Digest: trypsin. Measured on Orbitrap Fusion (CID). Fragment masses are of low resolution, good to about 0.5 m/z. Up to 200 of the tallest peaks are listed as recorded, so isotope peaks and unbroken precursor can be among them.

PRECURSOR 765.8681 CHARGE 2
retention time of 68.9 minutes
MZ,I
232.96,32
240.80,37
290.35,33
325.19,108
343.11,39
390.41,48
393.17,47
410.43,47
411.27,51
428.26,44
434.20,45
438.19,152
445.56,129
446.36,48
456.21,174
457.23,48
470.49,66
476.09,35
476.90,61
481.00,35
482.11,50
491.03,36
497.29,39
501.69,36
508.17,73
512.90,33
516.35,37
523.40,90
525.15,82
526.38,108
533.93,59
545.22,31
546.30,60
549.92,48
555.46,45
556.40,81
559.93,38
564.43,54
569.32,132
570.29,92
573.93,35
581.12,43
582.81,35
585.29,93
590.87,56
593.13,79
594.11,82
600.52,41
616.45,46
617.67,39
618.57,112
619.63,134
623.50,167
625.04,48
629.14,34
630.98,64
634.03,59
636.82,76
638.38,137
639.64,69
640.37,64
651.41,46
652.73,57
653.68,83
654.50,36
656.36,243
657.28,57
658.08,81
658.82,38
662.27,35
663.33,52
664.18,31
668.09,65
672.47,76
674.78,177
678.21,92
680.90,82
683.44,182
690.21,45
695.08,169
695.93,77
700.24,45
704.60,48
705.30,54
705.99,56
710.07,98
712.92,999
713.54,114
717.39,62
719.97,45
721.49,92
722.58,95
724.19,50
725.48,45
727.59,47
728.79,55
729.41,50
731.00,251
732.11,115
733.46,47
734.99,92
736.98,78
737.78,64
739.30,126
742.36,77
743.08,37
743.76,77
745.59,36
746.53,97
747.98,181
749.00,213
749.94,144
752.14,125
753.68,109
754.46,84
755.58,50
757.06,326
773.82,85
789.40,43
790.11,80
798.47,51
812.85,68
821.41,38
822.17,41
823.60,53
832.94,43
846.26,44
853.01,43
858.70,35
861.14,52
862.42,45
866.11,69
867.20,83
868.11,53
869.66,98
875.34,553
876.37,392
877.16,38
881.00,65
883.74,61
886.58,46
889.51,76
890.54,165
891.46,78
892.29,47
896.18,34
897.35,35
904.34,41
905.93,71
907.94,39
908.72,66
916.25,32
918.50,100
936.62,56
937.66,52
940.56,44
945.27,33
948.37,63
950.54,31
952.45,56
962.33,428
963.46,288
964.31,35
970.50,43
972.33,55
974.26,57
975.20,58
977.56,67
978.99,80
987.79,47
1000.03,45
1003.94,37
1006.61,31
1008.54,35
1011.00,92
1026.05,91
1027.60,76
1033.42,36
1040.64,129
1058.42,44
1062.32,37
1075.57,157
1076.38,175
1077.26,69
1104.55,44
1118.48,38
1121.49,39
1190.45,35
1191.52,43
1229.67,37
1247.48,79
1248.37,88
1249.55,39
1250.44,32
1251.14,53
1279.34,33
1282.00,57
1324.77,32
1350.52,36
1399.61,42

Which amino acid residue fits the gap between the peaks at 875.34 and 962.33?
The step is 86.99; serine (S) has residue mass 87.03 and matches it.

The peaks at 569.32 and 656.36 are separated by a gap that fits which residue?
Subtraction gives 87.04, which matches the residue mass of serine (S) (87.03).

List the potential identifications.
LGIGDLSPDSADHSF [0.99]

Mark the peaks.
428.26 is a(5); 438.19 is b(5)-H2O or y(8)^2; 456.21 is b(5); 457.23 is b(5) M+1; 569.32 is b(6); 638.38 is b(7)-H2O; 656.36 is b(7); 657.28 is b(7) M+1; 663.33 is y(6); 680.90 is y(13)^2; 683.44 is b(14)^2; 757.06 is p-H2O^2; 875.34 is y(8); 876.37 is y(8) M+1; 962.33 is y(9); 963.46 is y(9) M+1; 1075.57 is y(10); 1190.45 is y(11); 1247.48 is y(12); 1399.61 is y(14)-H2O

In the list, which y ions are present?
y6, y8, y9, y10, y11, y12 and y13.

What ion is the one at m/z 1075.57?
The ion observed at m/z 1075.57 is y(10). It represents the last 10 residues (LSPDSADHSF), charge 1+.

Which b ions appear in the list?
b5, b6, b7 and b14.

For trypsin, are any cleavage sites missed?
Zero missed sites.